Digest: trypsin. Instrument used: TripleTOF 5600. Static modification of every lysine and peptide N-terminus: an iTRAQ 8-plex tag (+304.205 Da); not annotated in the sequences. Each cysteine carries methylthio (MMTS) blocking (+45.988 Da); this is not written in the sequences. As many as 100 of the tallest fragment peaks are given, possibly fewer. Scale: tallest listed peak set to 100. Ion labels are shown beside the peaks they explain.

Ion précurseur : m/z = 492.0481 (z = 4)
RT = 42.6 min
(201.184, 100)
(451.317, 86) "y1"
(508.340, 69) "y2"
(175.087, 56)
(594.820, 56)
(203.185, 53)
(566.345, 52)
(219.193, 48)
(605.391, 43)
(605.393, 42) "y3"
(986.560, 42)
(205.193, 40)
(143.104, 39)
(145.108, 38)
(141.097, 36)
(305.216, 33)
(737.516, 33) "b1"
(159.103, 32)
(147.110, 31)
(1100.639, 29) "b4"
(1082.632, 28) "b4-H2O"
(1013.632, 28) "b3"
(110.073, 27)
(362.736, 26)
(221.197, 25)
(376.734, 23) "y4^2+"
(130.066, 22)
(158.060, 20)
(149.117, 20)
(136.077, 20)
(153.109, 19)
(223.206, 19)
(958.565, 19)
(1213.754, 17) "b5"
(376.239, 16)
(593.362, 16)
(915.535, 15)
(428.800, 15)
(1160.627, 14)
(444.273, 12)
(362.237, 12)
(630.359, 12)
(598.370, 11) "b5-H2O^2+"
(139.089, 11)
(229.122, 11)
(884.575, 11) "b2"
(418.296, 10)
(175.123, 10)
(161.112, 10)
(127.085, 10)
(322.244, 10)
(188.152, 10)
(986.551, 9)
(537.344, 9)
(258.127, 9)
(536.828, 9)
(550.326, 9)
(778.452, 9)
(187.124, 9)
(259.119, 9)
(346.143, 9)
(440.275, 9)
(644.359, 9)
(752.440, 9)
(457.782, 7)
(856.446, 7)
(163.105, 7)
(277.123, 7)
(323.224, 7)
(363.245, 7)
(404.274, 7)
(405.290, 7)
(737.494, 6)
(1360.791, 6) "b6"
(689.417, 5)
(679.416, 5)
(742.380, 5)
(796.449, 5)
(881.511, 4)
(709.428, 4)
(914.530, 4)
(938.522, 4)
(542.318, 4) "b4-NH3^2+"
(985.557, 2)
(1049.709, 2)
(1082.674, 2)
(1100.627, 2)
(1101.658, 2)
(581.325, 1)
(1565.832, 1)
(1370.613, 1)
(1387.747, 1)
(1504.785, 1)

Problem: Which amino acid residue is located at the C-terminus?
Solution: Residue: lysine (K).

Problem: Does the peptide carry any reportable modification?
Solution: No modification to report.

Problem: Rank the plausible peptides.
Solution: {"KFESLFPGK": 0.90}